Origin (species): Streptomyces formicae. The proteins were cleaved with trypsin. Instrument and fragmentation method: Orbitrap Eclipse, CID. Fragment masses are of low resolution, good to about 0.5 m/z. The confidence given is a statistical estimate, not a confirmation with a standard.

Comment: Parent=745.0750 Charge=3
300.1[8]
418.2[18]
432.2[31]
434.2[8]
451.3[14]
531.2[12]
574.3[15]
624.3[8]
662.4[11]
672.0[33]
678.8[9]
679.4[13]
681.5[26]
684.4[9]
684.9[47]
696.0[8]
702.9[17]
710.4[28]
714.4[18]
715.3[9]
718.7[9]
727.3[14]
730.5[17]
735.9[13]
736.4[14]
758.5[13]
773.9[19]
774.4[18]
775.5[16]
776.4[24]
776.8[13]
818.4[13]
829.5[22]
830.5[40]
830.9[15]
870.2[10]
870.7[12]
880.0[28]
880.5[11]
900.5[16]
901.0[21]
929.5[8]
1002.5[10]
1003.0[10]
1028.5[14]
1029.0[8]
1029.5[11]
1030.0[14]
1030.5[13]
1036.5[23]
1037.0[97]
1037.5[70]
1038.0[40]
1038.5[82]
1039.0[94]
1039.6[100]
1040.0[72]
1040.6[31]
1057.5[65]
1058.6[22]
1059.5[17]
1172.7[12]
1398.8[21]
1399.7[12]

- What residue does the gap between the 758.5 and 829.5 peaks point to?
  The peaks are 71.0 apart, matching alanine (A) with residue mass 71.0.

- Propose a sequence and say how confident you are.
  (+304.21)-ESTGRPELTEAAIVVSGGR
Confidence in the match: 99%

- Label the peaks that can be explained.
  y6 at 574.3 | y8 at 758.5 | y9 at 829.5 | y12 at 1172.7 | y14 at 1398.8 | y18++ at 901.0 | b1 at 434.2 | b4 at 679.4 | b5++ at 418.2 | b7++ at 531.2 | b10++ at 702.9 | b12++ at 773.9 | b13++ at 830.5 | b14++ at 880.0 | b15++ at 929.5 | b18++ at 1030.0 | b5-NH3 at 818.4 | y14 isotope at 1399.7

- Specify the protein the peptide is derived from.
  Electron transfer flavoprotein subunit alpha/FixB family protein (J4032_15520, A0ABY3WN45), residues 190 to 208; it is shared, with other genes numbering 2.

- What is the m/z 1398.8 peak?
  The annotation at m/z 1398.8 is y14, which stands for the last 14 residues (PELTEAAIVVSGGR), charge 1+.